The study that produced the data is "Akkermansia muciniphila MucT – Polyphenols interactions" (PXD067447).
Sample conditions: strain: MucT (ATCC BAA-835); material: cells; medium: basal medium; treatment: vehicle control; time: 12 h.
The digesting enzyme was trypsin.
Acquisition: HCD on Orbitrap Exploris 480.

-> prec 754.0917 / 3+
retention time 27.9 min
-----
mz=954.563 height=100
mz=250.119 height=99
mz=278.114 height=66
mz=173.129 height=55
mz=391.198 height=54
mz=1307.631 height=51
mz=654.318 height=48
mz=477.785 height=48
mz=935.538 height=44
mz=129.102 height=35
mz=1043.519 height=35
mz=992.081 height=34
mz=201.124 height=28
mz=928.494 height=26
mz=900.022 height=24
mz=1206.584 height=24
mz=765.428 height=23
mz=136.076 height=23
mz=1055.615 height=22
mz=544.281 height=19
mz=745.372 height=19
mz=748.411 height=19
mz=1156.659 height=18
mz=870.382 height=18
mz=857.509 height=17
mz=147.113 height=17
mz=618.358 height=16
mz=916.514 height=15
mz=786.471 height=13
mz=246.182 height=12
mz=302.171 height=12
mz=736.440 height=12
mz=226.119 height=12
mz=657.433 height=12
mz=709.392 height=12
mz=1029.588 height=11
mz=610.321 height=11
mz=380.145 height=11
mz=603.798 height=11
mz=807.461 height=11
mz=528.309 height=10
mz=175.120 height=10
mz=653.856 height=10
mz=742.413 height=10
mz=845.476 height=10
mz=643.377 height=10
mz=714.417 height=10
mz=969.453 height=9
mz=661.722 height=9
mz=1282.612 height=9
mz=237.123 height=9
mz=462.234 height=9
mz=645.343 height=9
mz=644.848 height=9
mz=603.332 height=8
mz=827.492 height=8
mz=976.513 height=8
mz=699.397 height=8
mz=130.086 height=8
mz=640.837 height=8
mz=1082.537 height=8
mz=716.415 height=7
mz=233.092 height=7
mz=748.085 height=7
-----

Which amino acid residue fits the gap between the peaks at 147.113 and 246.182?
Taking the difference yields 99.069, in agreement with valine (V), residue mass 99.068.

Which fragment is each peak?
147.113 [y1+ +K]; 246.182 [y2+ +V]; 173.129 [y3++ +V]; 657.433 [y6+ +ALQ]; 786.471 [y7+ +E]; 857.509 [y8+ +A]; 954.563 [y9+ +P]; 477.785 [y9++]; 1055.615 [y10+ +T]; 528.309 [y10++]; 1156.659 [y11+ +T]; 807.461 [y15++]; 900.022 [y17++ +GK]; 935.538 [y18++ +A]; 992.081 [y19++ +L]; 661.722 [y19+++]; 278.114 [b2+ +NY]; 391.198 [b3+ +L]; 462.234 [b4+ +A]; 976.513 [b9+]; 603.332 [b11++ +KT]; 653.856 [b12++ +T]; 129.102 [y1-H2O+]; 130.086 [y1-NH3+]; 644.848 [b12-H2O++]; 645.343 [b12-NH3++]; 250.119 [a2+]; 748.085 [precursor-H2O+++]; 748.411 [precursor-NH3+++]; 610.321 [int PAEALQ]; 136.076 [imm Y]

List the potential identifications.
NYLAGKLTDKTTPAEALQVVK
Confidence: 99%
Another precursor seems to contribute: TVTYDYFSIKDR, charge 2, m/z 754.38; its peaks: 175.120 [y1+]; 201.124 [b2+]; 302.171 [b3+]; 618.358 [y5+]; 765.428 [y6+]; 928.494 [y7+]; 1043.519 [y8+]; 1206.584 [y9+]; 1307.631 [y10+]